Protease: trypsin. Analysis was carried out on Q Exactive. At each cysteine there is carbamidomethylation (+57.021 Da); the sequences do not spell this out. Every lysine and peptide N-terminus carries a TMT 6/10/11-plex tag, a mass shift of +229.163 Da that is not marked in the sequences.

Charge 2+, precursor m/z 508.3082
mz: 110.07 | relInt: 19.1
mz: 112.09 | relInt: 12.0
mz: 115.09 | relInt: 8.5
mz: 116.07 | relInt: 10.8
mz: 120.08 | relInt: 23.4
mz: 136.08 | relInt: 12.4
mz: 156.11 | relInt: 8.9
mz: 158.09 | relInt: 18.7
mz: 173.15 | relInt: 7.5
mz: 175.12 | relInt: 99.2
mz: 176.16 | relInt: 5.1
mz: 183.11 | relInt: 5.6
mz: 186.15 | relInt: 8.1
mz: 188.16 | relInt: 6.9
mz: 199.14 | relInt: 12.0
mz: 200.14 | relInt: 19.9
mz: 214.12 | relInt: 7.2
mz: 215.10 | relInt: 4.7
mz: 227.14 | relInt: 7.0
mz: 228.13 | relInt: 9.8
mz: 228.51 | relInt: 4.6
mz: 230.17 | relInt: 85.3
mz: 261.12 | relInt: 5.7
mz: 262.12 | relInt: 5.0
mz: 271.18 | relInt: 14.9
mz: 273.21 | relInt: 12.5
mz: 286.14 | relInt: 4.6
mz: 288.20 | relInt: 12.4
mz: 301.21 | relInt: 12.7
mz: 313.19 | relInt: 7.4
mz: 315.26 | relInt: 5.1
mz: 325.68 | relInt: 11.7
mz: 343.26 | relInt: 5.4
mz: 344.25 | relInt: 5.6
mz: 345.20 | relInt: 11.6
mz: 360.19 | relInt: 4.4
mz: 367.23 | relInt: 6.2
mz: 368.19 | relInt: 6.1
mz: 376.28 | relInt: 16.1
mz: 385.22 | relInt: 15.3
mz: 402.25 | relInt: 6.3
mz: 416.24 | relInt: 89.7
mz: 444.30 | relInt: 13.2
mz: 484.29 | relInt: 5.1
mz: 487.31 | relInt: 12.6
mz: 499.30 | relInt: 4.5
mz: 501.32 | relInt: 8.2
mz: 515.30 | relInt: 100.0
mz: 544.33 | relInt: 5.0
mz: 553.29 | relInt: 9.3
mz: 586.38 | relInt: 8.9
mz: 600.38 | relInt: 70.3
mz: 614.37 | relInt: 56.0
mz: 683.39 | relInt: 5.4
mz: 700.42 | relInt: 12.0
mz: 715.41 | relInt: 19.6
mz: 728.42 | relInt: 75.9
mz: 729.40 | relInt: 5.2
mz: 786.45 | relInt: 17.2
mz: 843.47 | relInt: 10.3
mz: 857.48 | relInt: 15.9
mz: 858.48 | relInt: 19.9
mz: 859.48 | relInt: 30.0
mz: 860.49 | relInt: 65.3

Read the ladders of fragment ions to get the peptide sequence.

The neutral mass is 1014.602 Da for the 2+ precursor at m/z 508.3082.

y ladder (C-terminus first), start = water + proton (19.018):
y1 175.12: +156.10 = R
y2 288.20: +113.08 = L/I
y3 402.25: +114.05 = N
y4 501.32: +99.07 = V
y5 600.38: +99.06 = V
y6 715.41: +115.03 = D
Whole peptide (MH+) minus the last y ion: 300.20 = A with the terminal +229.16

The b series goes from the N-terminus, and its starting value is a proton (1.007):
b1 301.21: +300.20 = A with the terminal +229.16
b2 416.24: +115.03 = D
b3 515.30: +99.06 = V
b4 614.37: +99.07 = V
b5 728.42: +114.05 = N
From the last b ion to the whole peptide (MH+ - H2O): 269.18 = a gap that fits L/I + R (order open)

The matched peptide is ADVVNIR, calculated mass 1014.602 Da. Caveat: nothing in these steps tells L from I.

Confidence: 0.99
Ion assignments: immonium R-NH3 = 112.09, y1-NH3 = 158.09, y1 = 175.12, VV internal = 199.14, NI-CO internal = 200.14, VN internal = 214.12, DV internal = 215.10, NI internal = 228.13, intact tag = 230.17, y2-NH3 = 271.18, a1 = 273.21, y2 = 288.20, b1 = 301.21, VVN internal = 313.19, y3-NH3 = 385.22, y3 = 402.25, b2 = 416.24, y4-NH3 = 484.29, a3 = 487.31, precursor-H2O^2 = 499.30, y4 = 501.32, b3 = 515.30, a4 = 586.38, y5 = 600.38, b4 = 614.37, a5 = 700.42, y6 = 715.41, b5 = 728.42